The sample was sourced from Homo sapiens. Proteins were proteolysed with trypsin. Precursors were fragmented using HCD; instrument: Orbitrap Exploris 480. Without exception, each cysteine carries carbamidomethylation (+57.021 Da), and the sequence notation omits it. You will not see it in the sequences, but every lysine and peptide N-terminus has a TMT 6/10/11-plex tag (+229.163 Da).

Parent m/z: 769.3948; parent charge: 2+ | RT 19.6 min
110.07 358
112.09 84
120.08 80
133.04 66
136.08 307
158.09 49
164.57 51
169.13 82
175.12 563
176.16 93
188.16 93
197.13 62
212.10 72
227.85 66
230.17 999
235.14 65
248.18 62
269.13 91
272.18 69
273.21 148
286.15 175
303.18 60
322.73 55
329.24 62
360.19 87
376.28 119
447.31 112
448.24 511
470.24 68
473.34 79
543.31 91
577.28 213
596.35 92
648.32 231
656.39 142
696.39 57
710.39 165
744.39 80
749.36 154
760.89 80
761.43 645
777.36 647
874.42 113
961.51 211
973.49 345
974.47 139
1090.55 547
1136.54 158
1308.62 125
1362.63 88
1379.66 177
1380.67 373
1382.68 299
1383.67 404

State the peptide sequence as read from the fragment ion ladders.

Precursor m/z = 769.3948, charge = 2+, neutral mass = 1536.775 Da.

Here is the y series, read from the C-terminus and starting from water plus a proton (19.018):
y1 175.12: +156.10 = R
y2 303.18: +128.06 = Q
y(n) 761.43: +458.25 = residues left unassigned
y(n) 961.51: +200.08 = a gap that could be A + E
y(n) 1090.55: +129.04 = E
Taking the last y ion from MH+ leaves 447.23 = a gap that could be A + M(+15.99), or M + S, after taking off the terminal +229.16

b ions: N-terminus first, starting mass one proton (1.007):
b(n) 448.24: +447.23 = a gap that could be A + M(+15.99), or M + S, after taking off the terminal +229.16
b(n) 577.28: +129.04 = E
b(n) 648.32: +71.04 = A
b(n) 777.36: +129.04 = E
b(n) 874.42: +97.06 = P
b(n) 973.49: +99.07 = V
b(n) 1136.54: +163.05 = Y
From the last b ion to the whole peptide (MH+, less water): 383.23 = residues left unassigned

b 1136.54 plus y 303.18 differs from the neutral mass plus two protons by 99.07 = V

From these steps alone: [447.23 Da]EAEPVYVQR.

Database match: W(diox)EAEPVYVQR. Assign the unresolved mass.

Gap 447.23 -> (tmt)-W(diox) (447.232)
The peptide's calculated mass is 1536.778 Da.

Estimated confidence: 90%
Explained peaks: 175.12 [y1+]; 303.18 [y2+]; 761.43 [y6+]; 961.51 [y8+]; 1090.55 [y9+]; 448.24 [b1+]; 577.28 [b2+]; 648.32 [b3+]; 777.36 [b4+]; 874.42 [b5+]; 973.49 [b6+]; 1136.54 [b7+]; 158.09 [y1-NH3+]; 286.15 [y2-NH3+]; 749.36 [a4+]; 760.89 [precursor-NH3++]; 169.13 [int PV-CO]; 197.13 [int PV]; 360.19 [int PVY]; 112.09 [imm R-NH3]; 136.08 [imm Y]; 230.17 [tag ion]